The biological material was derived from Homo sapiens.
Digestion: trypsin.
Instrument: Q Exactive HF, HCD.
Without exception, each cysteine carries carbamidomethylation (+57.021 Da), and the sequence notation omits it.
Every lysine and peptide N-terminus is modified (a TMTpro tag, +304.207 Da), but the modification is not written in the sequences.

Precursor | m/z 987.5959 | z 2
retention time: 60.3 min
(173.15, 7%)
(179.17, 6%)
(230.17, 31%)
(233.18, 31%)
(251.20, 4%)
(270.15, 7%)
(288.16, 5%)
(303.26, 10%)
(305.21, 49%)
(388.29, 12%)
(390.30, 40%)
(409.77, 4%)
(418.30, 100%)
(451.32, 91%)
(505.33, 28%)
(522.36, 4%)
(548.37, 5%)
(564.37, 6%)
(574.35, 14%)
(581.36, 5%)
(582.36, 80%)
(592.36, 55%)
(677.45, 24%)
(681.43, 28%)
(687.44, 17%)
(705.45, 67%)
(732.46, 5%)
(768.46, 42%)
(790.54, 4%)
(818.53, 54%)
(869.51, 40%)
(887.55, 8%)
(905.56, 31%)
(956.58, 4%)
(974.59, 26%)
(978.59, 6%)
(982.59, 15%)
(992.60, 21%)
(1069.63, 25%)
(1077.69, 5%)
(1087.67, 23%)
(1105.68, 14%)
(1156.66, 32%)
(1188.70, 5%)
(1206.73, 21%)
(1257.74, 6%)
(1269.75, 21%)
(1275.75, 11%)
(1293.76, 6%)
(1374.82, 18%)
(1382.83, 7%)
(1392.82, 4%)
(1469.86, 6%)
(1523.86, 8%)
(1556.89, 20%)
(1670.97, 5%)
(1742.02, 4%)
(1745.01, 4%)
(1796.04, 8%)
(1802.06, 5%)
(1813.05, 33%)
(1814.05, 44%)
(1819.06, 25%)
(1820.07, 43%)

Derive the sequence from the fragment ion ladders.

The 2+ precursor ion, m/z 987.5959, has neutral mass 1973.177 Da.

y series, read from the C-terminus, beginning at water plus a proton (19.018):
y1 451.32: +432.30 = K(+304.21)
y2 582.36: +131.04 = M
y3 681.43: +99.07 = V
y4 768.46: +87.03 = S
y5 869.51: +101.05 = T
y6 982.59: +113.08 = L/I
y7 1069.63: +87.04 = S
y8 1156.66: +87.03 = S
y9 1269.75: +113.09 = L/I
y10 1382.83: +113.08 = L/I
y11 1469.86: +87.03 = S
y12 1556.89: +87.03 = S
Last y ion to whole peptide (MH+): 417.29 = L/I with the terminal +304.21

Here is the b series, read from the N-terminus and starting from a proton (1.007):
b1 418.30: +417.29 = L/I with the terminal +304.21
b2 505.33: +87.03 = S
b3 592.36: +87.03 = S
b4 705.45: +113.09 = L/I
b5 818.53: +113.08 = L/I
b6 905.56: +87.03 = S
b7 992.60: +87.04 = S
b8 1105.68: +113.08 = L/I
b9 1206.73: +101.05 = T
b10 1293.76: +87.03 = S
b11 1392.82: +99.06 = V
b12 1523.86: +131.04 = M
Beyond the last b ion, up to the whole peptide (MH+, less water): 432.31 = K(+304.21)

The peptide that matches is ISSILSSLTSVMK, with a calculated mass of 1973.173 Da. The ladders do not distinguish L from I.

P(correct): 99%
Assigned peaks:
ion	m/z
internal-SSI-H2O	270.15
internal-SSI	288.16
tag ion	305.21
a1	390.30
b1	418.30
y1	451.32
b2	505.33
a3	564.37
b3-H2O	574.35
y2	582.36
b3	592.36
a4	677.45
y3	681.43
b4-H2O	687.44
b4	705.45
y4	768.46
a5	790.54
b5	818.53
y5	869.51
b6-H2O	887.55
b6	905.56
b7-H2O	974.59
precursor-H2O^2+	978.59
y6	982.59
b7	992.60
y7	1069.63
a8	1077.69
b8-H2O	1087.67
b8	1105.68
y8	1156.66
b9	1206.73
y9	1269.75
b10-H2O	1275.75
b10	1293.76
b11-H2O	1374.82
y10	1382.83
b11	1392.82
y11	1469.86
b12	1523.86
y12	1556.89